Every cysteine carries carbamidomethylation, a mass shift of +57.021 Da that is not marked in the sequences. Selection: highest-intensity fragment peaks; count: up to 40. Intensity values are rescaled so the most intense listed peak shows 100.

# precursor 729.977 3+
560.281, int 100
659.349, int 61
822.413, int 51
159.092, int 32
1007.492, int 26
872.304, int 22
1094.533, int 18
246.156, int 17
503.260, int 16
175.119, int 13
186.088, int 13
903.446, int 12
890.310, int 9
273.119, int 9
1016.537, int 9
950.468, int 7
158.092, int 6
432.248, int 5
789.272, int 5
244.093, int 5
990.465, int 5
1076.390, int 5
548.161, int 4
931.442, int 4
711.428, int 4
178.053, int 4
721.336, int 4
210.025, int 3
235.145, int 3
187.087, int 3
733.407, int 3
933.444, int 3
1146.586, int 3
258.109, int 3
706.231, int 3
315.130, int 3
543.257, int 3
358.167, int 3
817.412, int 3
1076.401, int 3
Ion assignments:
158.092 → y1-NH3
159.092 → immonium W
175.119 → y1
246.156 → y2
950.468 → y8
Match: TAGSGGTM(+15.99)AGCSSPLCWSASAR, probability 0.60
Observed mass: 2186.909 Da

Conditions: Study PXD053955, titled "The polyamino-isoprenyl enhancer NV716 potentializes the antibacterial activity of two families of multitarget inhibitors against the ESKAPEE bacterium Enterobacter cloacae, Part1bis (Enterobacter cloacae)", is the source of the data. Species sampled: Enterobacter cloacae. Sample conditions: strain: ATCC 23355; material: cell lysate; extract: streptavidin enrichment of click-labelled proteins. Enzymatic digestion was performed using trypsin. Data acquired on Q Exactive Plus. These are deconvoluted peaks, so an ion of higher charge, the precursor included, can appear at its 1+ m/z.